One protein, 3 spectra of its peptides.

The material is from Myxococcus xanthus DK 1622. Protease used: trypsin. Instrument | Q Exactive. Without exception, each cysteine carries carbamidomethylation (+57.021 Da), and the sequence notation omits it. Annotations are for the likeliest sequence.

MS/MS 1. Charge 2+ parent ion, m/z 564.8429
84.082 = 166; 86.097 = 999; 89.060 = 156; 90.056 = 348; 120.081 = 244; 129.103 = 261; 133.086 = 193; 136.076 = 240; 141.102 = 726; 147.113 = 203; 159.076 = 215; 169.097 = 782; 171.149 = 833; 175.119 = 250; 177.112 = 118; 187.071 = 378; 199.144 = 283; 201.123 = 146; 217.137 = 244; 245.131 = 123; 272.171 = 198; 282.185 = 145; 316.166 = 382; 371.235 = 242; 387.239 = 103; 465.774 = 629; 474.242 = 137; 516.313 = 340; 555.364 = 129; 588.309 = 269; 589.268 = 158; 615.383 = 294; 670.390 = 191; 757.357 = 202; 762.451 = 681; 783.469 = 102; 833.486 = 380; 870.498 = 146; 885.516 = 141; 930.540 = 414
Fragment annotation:
y1 +K: 147.11
y5: 516.31
y6 +V: 615.38
y7 +F: 762.45
y8 +A: 833.49
y9 +P: 930.54
y9++: 465.77
b2 +VV: 199.14
b7: 670.39
y1-H2O: 129.10
a2: 171.15
int(PA-CO): 141.10
int(PA): 169.10
int(PAF): 316.17
immonium K-NH3: 84.08
immonium L/I: 86.10
immonium F: 120.08
Rank 1: VVPAFVGQALK - very high

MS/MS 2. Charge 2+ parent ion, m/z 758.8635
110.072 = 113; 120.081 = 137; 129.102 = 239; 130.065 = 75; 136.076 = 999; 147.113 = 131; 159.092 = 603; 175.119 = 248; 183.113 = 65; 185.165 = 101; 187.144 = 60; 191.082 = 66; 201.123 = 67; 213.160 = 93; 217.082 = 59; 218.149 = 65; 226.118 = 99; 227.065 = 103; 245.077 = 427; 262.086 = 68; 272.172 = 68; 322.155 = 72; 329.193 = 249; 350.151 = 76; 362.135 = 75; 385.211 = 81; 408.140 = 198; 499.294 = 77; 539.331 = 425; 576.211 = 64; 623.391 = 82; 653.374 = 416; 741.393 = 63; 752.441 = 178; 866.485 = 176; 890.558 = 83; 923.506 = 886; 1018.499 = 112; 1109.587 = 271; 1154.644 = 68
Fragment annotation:
y1 +R: 175.12
y2 +P: 272.17
y3 +G: 329.19
y5 +PI: 539.33
y6 +N: 653.37
y7 +V: 752.44
y8 +N: 866.49
y9 +G: 923.51
y10 +W: 1109.59
b2 +ED: 245.08
b3 +Y: 408.14
b2-H2O: 227.07
b4-H2O: 576.21
a2: 217.08
int(YW-CO): 322.16
int(YW): 350.15
immonium Y: 136.08
immonium W: 159.09
Rank 1: EDYWGNVNPIGPR - very high

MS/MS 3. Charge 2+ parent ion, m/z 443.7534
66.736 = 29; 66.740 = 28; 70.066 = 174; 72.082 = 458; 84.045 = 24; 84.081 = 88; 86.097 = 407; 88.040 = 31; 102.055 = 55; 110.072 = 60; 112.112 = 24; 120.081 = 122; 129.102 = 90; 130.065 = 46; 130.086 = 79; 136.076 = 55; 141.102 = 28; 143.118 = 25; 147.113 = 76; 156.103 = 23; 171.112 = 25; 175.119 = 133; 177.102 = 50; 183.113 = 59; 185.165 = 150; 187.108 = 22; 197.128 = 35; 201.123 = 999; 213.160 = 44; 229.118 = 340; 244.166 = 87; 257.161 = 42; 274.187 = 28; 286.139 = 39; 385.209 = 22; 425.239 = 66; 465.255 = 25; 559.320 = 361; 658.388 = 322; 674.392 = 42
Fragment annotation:
y1 +R: 175.12
y2 +V: 274.19
y5 +DGL: 559.32
y6 +V: 658.39
b2 +DL: 229.12
y2-NH3: 257.16
a1: 88.04
a2: 201.12
int(GL-CO): 143.12
int(GL): 171.11
int(LV-CO): 185.17
int(LV): 213.16
int(DGL): 286.14
int(LVDG): 385.21
immonium V: 72.08
immonium L/I: 86.10
Rank 1: DLVDGLVR - high

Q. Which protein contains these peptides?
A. NAD-dependent epimerase/dehydratase family protein (MXAN_3506, Q1D6M3).

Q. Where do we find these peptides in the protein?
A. EDYWGNVNPIGPR (134-146), VVPAFVGQALK (191-201), DLVDGLVR (222-229).

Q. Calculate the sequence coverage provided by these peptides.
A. They account for 32 of the protein's 319 residues (10%).